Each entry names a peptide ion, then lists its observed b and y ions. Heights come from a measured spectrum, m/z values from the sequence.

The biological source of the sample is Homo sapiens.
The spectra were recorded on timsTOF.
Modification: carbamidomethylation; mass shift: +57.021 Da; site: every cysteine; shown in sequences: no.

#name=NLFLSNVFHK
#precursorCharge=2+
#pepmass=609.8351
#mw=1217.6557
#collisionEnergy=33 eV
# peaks
844.468 1.000 [y7]
731.383 0.920 [y6]
991.536 0.762 [y8]
284.172 0.588 [y2]
375.203 0.531 [b3]
431.240 0.212 [y3]
644.352 0.199 [y5]
228.134 0.184 [b2]
935.499 0.169 [b8]
530.309 0.142 [y4]
788.430 0.134 [b7]
1104.620 0.134 [y9]
488.287 0.070 [b4]
1072.557 0.063 [b9]
575.319 0.051 [b5]
689.362 0.041 [b6]

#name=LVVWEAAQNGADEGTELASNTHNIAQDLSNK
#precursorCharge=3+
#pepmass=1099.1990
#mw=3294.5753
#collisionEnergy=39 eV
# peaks
1299.605 1.000 [y25²⁺]
627.350 0.992 [b5]
1399.645 0.803 [y27²⁺]
1264.086 0.721 [y24²⁺]
698.387 0.647 [b6]
956.972 0.639 [y18²⁺]
576.299 0.615 [y5]
1011.526 0.615 [b9]
1139.580 0.598 [y10]
1143.036 0.598 [y22²⁺]
1200.057 0.582 [y23²⁺]
498.307 0.565 [b4]
1360.649 0.565 [b26²⁺]
1335.124 0.558 [y26²⁺]
348.188 0.549 [y3]
769.424 0.533 [b7]
312.228 0.524 [b3]
897.483 0.492 [b8]
1492.684 0.344 [y28²⁺]
704.357 0.336 [y6]
928.461 0.303 [y17²⁺]
775.394 0.279 [y7]
1068.547 0.279 [b10]
1139.584 0.279 [b11]
1114.525 0.271 [y21²⁺]

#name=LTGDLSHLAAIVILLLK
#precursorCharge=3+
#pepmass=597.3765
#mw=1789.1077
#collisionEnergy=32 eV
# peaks
839.019 1.000 [y16²⁺]
599.449 0.912 [y5]
788.495 0.896 [y15²⁺]
596.340 0.852 [b12²⁺]
362.685 0.676 [b7²⁺]
709.424 0.549 [b14²⁺]
486.365 0.527 [y4]
260.197 0.517 [y2]
652.882 0.489 [b13²⁺]
702.471 0.483 [y13²⁺]
953.676 0.450 [y9]
698.517 0.445 [y6]
1191.673 0.434 [b12]
602.413 0.368 [y11²⁺]
1066.760 0.269 [y10]
908.484 0.253 [b9]
1092.605 0.253 [b11]
979.521 0.236 [b10]
882.639 0.214 [y8]
811.602 0.181 [y7]
1203.819 0.159 [y11]
645.929 0.148 [y12²⁺]

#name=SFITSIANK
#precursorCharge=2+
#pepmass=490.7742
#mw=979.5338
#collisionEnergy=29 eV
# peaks
633.357 1.000 [y6]
746.441 0.773 [y7]
532.309 0.657 [y5]
348.192 0.512 [b3]
449.239 0.435 [b4]
445.277 0.372 [y4]
235.108 0.309 [b2]
261.156 0.256 [y2]

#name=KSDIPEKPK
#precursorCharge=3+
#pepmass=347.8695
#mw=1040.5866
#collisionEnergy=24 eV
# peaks
372.261 1.000 [y3]
670.341 0.926 [b6]
598.356 0.811 [y5]
331.161 0.737 [b3]
444.245 0.589 [b4]
244.166 0.505 [y2]
501.303 0.432 [y4]

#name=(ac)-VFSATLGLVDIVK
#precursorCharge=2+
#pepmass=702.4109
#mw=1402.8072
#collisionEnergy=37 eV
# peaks
743.466 1.000 [y7]
289.155 0.948 [b2]
957.598 0.902 [y9]
376.187 0.689 [b3]
1028.635 0.364 [y10]
930.529 0.360 [b9]
1115.667 0.357 [y11]
718.377 0.329 [b7]
573.361 0.294 [y5]
856.550 0.290 [y8]
474.292 0.283 [y4]
359.265 0.248 [y3]
686.445 0.206 [y6]
548.271 0.192 [b5]
831.461 0.136 [b8]
661.356 0.129 [b6]
447.224 0.119 [b4]
1262.735 0.115 [y12]

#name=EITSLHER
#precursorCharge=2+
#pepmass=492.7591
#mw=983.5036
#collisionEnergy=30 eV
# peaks
742.384 1.000 [y6]
641.337 0.356 [y5]
554.305 0.331 [y4]
304.162 0.175 [y2]
441.220 0.158 [y3]
431.214 0.114 [b4]
344.182 0.084 [b3]
243.134 0.066 [b2]
855.468 0.048 [y7]
810.399 0.047 [b7]
681.357 0.036 [b6]

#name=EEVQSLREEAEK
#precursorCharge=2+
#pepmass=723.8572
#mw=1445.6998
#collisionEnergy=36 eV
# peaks
259.092 1.000 [b2]
486.219 0.857 [b4]
573.251 0.773 [b5]
1300.602 0.630 [b11]
347.193 0.588 [y3]
276.155 0.571 [y2]
1100.522 0.529 [b9]
605.278 0.496 [y5]
358.161 0.487 [b3]
1089.553 0.487 [y9]
1171.559 0.471 [b10]
476.235 0.445 [y4]
842.437 0.437 [b7]
761.379 0.353 [y6]
961.495 0.302 [y8]
1188.622 0.260 [y10]

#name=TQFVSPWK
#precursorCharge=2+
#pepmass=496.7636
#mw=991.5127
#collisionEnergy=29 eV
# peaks
763.414 1.000 [y6]
430.245 0.921 [y3]
517.277 0.794 [y4]
230.114 0.358 [b2]
616.345 0.352 [y5]
333.192 0.312 [y2]
846.414 0.282 [b7]
563.282 0.192 [b5]
377.182 0.187 [b3]
891.472 0.135 [y7]

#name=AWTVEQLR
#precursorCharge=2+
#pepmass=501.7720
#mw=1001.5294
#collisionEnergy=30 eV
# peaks
745.420 1.000 [y6]
545.304 0.380 [y4]
644.373 0.345 [y5]
359.171 0.098 [b3]
416.262 0.090 [y3]
258.124 0.064 [b2]
931.500 0.041 [y7]
458.240 0.034 [b4]
828.425 0.026 [b7]
288.203 0.025 [y2]

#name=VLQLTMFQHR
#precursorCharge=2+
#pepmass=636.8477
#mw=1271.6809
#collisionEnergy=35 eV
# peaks
555.350 1.000 [b5]
1060.536 1.000 [y8]
312.178 0.760 [y2]
440.236 0.753 [y3]
587.305 0.695 [y4]
819.393 0.597 [y6]
932.477 0.416 [y7]
718.345 0.344 [y5]
1173.620 0.273 [y9]

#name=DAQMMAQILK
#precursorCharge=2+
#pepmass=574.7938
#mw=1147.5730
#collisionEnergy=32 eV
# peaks
703.417 1.000 [y6]
315.130 0.617 [b3]
889.391 0.447 [b8]
572.377 0.397 [y5]
446.170 0.369 [b4]
373.281 0.354 [y3]
834.458 0.347 [y7]
501.340 0.333 [y4]
648.248 0.298 [b6]
962.516 0.298 [y8]

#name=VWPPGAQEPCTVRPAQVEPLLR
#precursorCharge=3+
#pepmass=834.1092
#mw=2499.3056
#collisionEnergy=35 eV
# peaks
1108.086 1.000 [y20²⁺]
882.975 0.614 [y15²⁺]
1059.560 0.552 [y19²⁺]
736.378 0.507 [b7]
286.155 0.480 [b2]
1122.504 0.439 [b10]
498.340 0.422 [y4]
480.261 0.363 [b4]
962.473 0.318 [b9]
1011.033 0.260 [y18²⁺]
608.319 0.215 [b6]
865.420 0.197 [b8]
947.004 0.197 [y16²⁺]
383.208 0.188 [b3]

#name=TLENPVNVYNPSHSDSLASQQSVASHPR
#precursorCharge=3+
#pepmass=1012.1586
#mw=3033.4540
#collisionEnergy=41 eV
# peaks
1191.065 1.000 [y22²⁺]
584.297 0.929 [y11²⁺]
496.263 0.584 [y4]
1289.126 0.531 [y24²⁺]
666.368 0.478 [y6]
1084.509 0.478 [y20²⁺]
1382.152 0.425 [b26²⁺]
1013.479 0.292 [b19²⁺]
458.225 0.257 [b4]